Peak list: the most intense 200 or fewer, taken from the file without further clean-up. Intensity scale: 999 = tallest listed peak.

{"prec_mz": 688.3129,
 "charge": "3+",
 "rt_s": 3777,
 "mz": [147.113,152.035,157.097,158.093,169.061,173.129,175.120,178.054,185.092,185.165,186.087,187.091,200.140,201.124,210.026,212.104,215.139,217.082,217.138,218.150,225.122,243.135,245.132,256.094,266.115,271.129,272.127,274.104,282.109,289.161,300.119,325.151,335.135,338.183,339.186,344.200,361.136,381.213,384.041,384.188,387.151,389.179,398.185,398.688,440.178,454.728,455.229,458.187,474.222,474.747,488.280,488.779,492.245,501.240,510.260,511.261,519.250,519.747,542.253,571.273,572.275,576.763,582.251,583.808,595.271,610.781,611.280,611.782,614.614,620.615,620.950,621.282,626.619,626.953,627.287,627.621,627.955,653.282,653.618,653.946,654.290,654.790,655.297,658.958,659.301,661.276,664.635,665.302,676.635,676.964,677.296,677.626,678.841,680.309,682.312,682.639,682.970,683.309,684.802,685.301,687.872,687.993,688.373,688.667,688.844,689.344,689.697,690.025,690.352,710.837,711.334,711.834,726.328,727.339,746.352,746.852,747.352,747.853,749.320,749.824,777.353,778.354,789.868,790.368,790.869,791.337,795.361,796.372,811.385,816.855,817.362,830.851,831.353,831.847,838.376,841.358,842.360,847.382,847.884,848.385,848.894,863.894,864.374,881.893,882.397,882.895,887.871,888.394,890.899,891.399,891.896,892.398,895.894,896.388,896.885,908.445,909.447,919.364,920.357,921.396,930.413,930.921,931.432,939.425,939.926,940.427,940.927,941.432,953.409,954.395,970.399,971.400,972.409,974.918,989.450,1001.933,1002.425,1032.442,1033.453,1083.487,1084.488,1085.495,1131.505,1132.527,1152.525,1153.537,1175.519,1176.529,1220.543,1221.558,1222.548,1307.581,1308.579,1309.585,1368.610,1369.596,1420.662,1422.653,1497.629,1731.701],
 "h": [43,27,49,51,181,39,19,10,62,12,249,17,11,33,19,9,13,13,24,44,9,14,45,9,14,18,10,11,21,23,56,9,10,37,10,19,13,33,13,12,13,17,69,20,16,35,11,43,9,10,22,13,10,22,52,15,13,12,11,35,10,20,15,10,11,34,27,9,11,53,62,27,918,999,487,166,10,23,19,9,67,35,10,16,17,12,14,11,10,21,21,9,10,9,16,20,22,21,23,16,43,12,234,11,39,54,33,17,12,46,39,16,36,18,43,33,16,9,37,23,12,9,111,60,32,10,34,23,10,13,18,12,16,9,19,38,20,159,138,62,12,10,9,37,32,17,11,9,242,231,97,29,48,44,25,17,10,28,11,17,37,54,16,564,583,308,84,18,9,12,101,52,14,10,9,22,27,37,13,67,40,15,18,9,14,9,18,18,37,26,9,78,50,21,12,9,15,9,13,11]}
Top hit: ANPSDSAISHIEDTDEYAK (prob. 99%)
Molecular formula: C86H131N23O36
Calculated monoisotopic mass: 2061.9127 Da
Precursor mass error: +2.0 ppm
Intensity explained: 76%
Cleavages seen: 17 of 18
Protein match: Rpt-3 (WBGene00278825, A0A454Y1V2)
Protein's organism: Pristionchus pacificus
Ion assignments:
| m/z | ion |
|---|---|
| 626.953 | y17³⁺ M+1 |
| 626.619 | y17³⁺ |
| 939.926 | y17²⁺ M+1 |
| 939.425 | y17²⁺ |
| 627.287 | y17³⁺ M+2 |
| 940.427 | y17²⁺ M+2 |
| 186.087 | b2 |
| 890.899 | y16²⁺ |
| 891.399 | y16²⁺ M+1 |
| 169.061 | b2-NH3 |
| 627.621 | y17³⁺ M+3 |
| 847.382 | y15²⁺ |
| 847.884 | y15²⁺ M+1 |
| 789.868 | y14²⁺ |
| 970.399 | y8 |
| 891.896 | y16²⁺ M+2 |
| 940.927 | y17²⁺ M+3 |
| 1307.581 | y11 |
| 654.290 | y11²⁺ |
| 1083.487 | y9 |
| 185.092 | PS internal |
| 848.385 | y15²⁺ M+2 |
| 790.368 | y14²⁺ M+1 |
| 300.119 | PSD internal |
| 930.921 | y17-NH3²⁺ |
| 971.400 | y8 M+1 |
| 510.260 | y4 |
| 158.093 | a2 |
| 1308.579 | y11 M+1 |
| 157.097 | PS-CO internal |
| 710.837 | y12²⁺ |
| 218.150 | y2 |
| 147.113 | y1 |
| 458.187 | PSDSA internal |
| 746.352 | y13²⁺ |
| 1084.488 | y9 M+1 |
| 711.334 | y12²⁺ M+1 |
| 841.358 | y7 |
| 338.183 | ISH internal |
| 881.893 | y16-H2O²⁺ |
| 1220.543 | y10 |
| 930.413 | y17-H2O²⁺ |
| 726.328 | y6 |
| 654.790 | y11²⁺ M+1 |
| 571.273 | PSDSAI internal |
| 610.781 | y10²⁺ |
| 201.124 | y2-NH3 |
| 746.852 | y13²⁺ M+1 |
| 381.213 | y3 |
| 790.869 | y14²⁺ M+2 |
| 882.397 | y16-H2O²⁺ M+1 |
| 892.398 | y16²⁺ M+3 |
| 611.280 | y10²⁺ M+1 |
| 282.109 | PSD-H2O internal |
| 1309.585 | y11 M+2 |
| 842.360 | y7 M+1 |
| 838.376 | y15-H2O²⁺ |
| 187.091 | b2 M+1 |
| 882.895 | y16-H2O²⁺ M+2 |
| 682.312 | precursor-H2O³⁺ |
| 747.352 | y13²⁺ M+2 |
| 711.834 | y12²⁺ M+2 |
| 1420.662 | y12 |
| 511.261 | y4 M+1 |
| 1085.495 | y9 M+2 |
| 972.409 | y8 M+2 |
| 243.135 | IE internal |
| 664.635 | y18³⁺ |
| 266.115 | b3-NH3 |
| 361.136 | SDSA internal |
| 217.082 | DT internal |
| 215.139 | IE-CO internal |
| 387.151 | PSDS internal |
| 200.140 | y2-H2O |
| 274.104 | DSA internal |
| 542.253 | y9²⁺ |
| 339.186 | ISH internal M+1 |
| 655.297 | y11²⁺ M+2 |
| 572.275 | PSDSAI internal M+1 |
| 492.245 | y4-H2O |
| 225.122 | IE-H2O internal |
| 212.104 | NP internal |
| 256.094 | DSA-H2O internal |
| 611.782 | y10²⁺ M+2 |
| 747.853 | y13²⁺ M+3 |

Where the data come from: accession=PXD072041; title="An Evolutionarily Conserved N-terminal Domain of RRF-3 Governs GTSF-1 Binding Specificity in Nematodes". Species listed for the study: Caenorhabditis briggsae and Pristionchus pacificus. Gravid adult lysate immunoprecipitation; short SDS-PAGE run, in-gel trypsin digestion, StageTip desalting; nano-LC C18 94 min gradient on Q Exactive Plus, top 10 data-dependent acquisition, label-free quantification with MaxQuant. Conditions of this sample: material: whole animals (gravid adults); genotype: wild type; treatment: IgG control (rabbit IgG); time: adult; extract: immunoprecipitation. Cleavage enzyme: trypsin. Data were collected with HCD fragmentation on Q Exactive Plus.